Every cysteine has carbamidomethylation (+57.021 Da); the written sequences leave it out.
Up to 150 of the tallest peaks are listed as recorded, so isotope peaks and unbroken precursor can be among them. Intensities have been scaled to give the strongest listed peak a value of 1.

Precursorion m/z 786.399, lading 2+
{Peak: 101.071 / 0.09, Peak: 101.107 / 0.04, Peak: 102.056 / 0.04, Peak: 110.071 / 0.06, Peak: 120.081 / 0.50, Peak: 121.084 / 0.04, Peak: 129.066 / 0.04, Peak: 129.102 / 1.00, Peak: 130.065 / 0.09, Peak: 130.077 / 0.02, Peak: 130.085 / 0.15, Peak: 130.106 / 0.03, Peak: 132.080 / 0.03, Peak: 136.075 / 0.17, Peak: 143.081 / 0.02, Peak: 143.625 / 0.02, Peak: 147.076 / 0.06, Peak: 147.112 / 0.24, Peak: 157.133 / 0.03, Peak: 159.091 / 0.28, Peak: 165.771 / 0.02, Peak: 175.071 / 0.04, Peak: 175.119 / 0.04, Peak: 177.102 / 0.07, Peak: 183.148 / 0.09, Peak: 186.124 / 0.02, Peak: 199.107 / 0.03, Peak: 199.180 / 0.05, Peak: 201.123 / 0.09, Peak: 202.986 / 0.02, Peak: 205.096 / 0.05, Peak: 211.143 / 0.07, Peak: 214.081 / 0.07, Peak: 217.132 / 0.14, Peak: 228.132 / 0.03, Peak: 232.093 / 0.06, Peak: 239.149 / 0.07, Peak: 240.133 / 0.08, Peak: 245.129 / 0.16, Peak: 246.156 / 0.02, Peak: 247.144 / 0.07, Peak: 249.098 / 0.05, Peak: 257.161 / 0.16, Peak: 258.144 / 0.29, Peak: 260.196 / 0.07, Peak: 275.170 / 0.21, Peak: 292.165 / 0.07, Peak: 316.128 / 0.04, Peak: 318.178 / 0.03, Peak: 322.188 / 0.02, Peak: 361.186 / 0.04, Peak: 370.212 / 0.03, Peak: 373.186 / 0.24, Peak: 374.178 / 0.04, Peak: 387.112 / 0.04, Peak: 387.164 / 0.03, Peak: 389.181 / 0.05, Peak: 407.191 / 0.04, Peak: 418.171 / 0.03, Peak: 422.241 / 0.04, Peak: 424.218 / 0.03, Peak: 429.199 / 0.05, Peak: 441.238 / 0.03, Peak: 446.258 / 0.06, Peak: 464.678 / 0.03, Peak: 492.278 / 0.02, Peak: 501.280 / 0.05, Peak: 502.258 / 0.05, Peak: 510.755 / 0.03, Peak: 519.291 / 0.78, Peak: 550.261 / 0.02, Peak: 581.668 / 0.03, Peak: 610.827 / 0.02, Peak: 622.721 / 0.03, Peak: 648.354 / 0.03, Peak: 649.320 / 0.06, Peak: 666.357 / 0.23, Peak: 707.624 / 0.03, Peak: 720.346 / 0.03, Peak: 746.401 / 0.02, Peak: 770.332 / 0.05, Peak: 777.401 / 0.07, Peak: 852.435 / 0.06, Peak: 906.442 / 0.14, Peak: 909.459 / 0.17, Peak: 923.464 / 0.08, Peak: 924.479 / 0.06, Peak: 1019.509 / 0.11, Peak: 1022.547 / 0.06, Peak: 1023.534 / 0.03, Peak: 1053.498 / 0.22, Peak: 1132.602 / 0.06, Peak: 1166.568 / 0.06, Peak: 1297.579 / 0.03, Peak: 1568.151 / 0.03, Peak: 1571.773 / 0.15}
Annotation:
ion	m/z
immonium Q	101.071
a1	101.107
immonium E	102.056
immonium F	120.081
immonium F 13C	121.084
y1-H2O	129.102
y1-NH3	130.085
immonium Y	136.075
y1	147.112
immonium W	159.091
int(FP-CO)	217.132
int(FP)	245.129
y2-H2O	257.161
y2-NH3	258.144
y2	275.170
b2	292.165
int(PFQ)	373.186
int(EAW)	387.164
b3-H2O	389.181
b3	407.191
y3	422.241
int(DLEA)	429.199
y4-H2O	501.280
b4-H2O	502.258
y4	519.291
b5	649.320
y5	666.357
b6	720.346
p-H2O++	777.401
y6	852.435
b7	906.442
y7	923.464
b8	1053.498
p	1571.773
Candidate: KYDLEAWFPFQK
Probability: 0.99
Other possibilities: none
Intensity explained: 68% | Backbone bonds with an ion: 9 of 11 | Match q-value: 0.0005 | Source protein: serine--tRNA ligase (DASC09_045240, A0AAV5QRX1) | Residues: 351-362 | Order not shown by the fragments: K1-Y2, L4-E5

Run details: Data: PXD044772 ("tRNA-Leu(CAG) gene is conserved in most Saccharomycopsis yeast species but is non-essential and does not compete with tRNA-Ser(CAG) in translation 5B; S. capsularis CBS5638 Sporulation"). The biological material was derived from Saccharomycopsis capsularis. Cells from sporulation plates (YM agar, 25°C, 24 days) lysed and digested with LysC/trypsin using the Preomics iST kit, with or without iST column fractionation; C18 nanoLC (60 or 180 min) on Q Exactive, data-dependent top-12 HCD. Sample conditions: strain: CBS5638; material: cells; treatment: sporulation; time: 24 days; medium: YM agar. The sample was digested using trypsin. Mass spectrometer used: Q Exactive. Fragments with a clear isotope pattern were recalculated as singly charged ions.